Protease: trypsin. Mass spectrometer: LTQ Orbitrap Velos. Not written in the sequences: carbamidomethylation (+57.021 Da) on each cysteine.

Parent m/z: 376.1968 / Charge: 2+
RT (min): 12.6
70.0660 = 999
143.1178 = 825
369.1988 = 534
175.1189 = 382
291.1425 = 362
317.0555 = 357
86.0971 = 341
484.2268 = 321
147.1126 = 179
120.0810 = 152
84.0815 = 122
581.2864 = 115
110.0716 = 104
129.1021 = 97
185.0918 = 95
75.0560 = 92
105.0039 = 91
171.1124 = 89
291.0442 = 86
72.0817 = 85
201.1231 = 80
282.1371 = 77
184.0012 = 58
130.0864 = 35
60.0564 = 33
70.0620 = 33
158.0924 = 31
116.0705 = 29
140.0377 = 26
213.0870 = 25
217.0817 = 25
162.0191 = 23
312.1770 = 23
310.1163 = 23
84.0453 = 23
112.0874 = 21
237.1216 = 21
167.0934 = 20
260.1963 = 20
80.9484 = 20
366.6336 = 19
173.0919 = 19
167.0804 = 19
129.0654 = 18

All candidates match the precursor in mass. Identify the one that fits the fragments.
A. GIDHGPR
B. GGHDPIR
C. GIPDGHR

Candidate C.

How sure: 99%
Peaks accounted for: {"immonium P": 70.0660, "immonium L/I": 86.0971, "immonium H": 110.0716, "immonium R-NH3": 112.0874, "a2": 143.1178, "y1-NH3": 158.0924, "b2": 171.1124, "y1": 175.1189, "internal-PD-CO": 185.0918, "internal-PD": 213.0870, "y5-H2O(2+)": 282.1371, "y5(2+)": 291.1425, "internal-DGH": 310.1163, "y2": 312.1770, "y3": 369.1988, "y4": 484.2268}